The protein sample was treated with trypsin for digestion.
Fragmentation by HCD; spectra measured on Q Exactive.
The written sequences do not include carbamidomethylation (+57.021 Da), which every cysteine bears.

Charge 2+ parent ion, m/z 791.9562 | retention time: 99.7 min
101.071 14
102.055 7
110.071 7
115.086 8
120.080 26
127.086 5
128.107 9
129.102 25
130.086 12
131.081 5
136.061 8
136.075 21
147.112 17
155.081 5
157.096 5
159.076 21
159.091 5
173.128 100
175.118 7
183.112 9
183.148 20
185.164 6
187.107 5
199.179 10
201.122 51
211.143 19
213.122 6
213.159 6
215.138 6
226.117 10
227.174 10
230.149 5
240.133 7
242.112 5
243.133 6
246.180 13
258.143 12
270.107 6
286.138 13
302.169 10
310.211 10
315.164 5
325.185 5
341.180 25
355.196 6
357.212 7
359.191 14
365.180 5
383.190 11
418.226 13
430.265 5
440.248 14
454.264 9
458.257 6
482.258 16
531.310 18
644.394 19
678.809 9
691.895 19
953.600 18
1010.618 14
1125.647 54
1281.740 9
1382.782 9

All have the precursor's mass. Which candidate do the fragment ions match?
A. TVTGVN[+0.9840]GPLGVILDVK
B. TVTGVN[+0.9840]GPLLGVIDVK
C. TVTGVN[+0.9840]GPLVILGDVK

The answer is C. The matched b and y ions number 12 for A, 12 for B and 15 for C.

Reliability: 0.99
Matched peaks:
127.086  int. GP-CO
129.102  y(1)-H2O
130.086  y(1)-NH3
131.081  int. TG-CO
147.112  y(1)
155.081  int. GP
157.096  int. GV
159.076  int. TG
173.128  a(2)
183.112  b(2)-H2O
183.148  int. PL-CO
185.164  int. LV-CO
199.179  int. IL-CO
201.122  b(2)
211.143  int. PL
213.159  int. LV
227.174  int. IL
240.133  int. VTG-H2O
246.180  y(2)
258.143  int. VTG
270.107  int. N[+0.9840]GP
286.138  int. LGD
302.169  b(3)
310.211  int. PLV
341.180  b(4)-H2O
357.212  int. VTGV
359.191  b(4)
383.190  int. N[+0.9840]GPL
418.226  y(4)
430.265  a(5)
440.248  b(5)-H2O
458.257  b(5)
531.310  y(5)
644.394  y(6)
691.895  y(14)^2
953.600  y(9)
1010.618  y(10)
1125.647  y(11)
1281.740  y(13)
1382.782  y(14)